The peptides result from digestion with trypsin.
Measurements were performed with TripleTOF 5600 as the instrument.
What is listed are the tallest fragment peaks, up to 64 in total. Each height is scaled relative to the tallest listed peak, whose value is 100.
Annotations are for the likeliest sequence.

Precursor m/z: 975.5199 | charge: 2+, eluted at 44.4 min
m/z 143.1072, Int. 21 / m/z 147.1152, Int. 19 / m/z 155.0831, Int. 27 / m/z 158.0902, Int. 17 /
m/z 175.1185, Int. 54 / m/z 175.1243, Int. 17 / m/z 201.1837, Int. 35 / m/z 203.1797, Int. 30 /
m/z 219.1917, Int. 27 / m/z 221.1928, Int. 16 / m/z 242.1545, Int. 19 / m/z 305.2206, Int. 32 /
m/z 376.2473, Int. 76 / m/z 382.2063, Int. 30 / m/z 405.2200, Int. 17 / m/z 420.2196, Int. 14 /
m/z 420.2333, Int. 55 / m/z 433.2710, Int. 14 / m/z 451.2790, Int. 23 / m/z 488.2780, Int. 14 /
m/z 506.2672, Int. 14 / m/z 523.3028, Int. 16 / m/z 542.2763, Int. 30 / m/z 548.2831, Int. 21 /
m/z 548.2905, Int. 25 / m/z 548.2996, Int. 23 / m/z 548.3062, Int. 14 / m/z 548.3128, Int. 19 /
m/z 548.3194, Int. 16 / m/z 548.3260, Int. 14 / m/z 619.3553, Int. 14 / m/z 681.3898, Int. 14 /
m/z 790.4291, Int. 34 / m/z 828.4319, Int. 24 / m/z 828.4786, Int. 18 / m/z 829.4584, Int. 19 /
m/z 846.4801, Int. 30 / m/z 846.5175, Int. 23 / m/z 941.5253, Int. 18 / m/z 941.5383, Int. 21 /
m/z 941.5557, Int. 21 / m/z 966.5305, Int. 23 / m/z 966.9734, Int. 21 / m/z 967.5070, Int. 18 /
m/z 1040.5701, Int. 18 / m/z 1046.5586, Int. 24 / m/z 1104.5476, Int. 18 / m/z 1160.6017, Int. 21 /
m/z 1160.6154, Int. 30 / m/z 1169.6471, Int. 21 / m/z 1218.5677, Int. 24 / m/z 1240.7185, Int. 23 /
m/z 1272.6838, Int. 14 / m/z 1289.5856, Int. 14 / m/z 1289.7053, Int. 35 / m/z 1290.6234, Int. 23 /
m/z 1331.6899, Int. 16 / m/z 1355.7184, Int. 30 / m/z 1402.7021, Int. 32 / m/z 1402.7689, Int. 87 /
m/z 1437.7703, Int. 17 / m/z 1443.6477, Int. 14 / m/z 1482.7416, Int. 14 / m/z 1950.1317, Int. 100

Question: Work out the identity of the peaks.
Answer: y_1 (175.12) | y_3 (405.22) | y_4 (506.27) | y_5 (619.36) | y_7 (846.48) | y_9 (1046.56) | y_10 (1160.62) | b_1 (376.25) | b_2 (433.27) | b_3 (548.30) | b_5 (790.43) | b_8 (1104.55) | b_9 (1218.57) | b_10 (1331.69) | y_1-NH3 (158.09) | y_7-H2O (828.48) | y_7-NH3 (829.46) | p-H2O++ (966.53)

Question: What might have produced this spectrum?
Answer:
* [+304.2054]-AGDIENAENILTVMR [0.99]